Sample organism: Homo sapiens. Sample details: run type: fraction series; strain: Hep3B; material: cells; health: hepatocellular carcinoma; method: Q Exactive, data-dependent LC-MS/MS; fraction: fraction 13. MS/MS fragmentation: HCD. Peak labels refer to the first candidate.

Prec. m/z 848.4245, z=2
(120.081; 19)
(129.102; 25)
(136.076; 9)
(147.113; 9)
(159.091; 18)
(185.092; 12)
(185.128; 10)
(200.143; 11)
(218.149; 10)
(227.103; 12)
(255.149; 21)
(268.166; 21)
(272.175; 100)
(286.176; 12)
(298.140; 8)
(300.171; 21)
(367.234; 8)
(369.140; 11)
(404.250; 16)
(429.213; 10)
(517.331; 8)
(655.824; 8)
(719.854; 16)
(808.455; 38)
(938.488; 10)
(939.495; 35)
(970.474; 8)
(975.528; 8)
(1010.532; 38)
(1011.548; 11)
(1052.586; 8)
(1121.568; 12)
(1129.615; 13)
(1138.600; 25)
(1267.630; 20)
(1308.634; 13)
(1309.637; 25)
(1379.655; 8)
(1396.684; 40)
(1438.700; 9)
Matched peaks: 120.081 (imm. F) | 129.102 (y1-H2O) | 147.113 (y1) | 159.091 (imm. W) | 218.149 (y2) | 272.175 (a2) | 300.171 (b2) | 404.250 (y4) | 429.213 (b3) | 517.331 (y5) | 808.455 (y8) | 939.495 (y9) | 1010.532 (y10) | 1121.568 (y11-NH3) | 1138.600 (y11) | 1267.630 (y12) | 1396.684 (y13)
Putative peptide: WIEEQAMGSFLSVAK
Posterior probability: 0.99
Modifications: none
Chemical formula: C77H118N18O23S
Precursor mass error: +0.4 ppm
Explained intensity: 62%
Taxon: Homo sapiens
Measured neutral mass: 1694.834 Da
Order taken from the database: W1-I2, G8-F10, S12-V13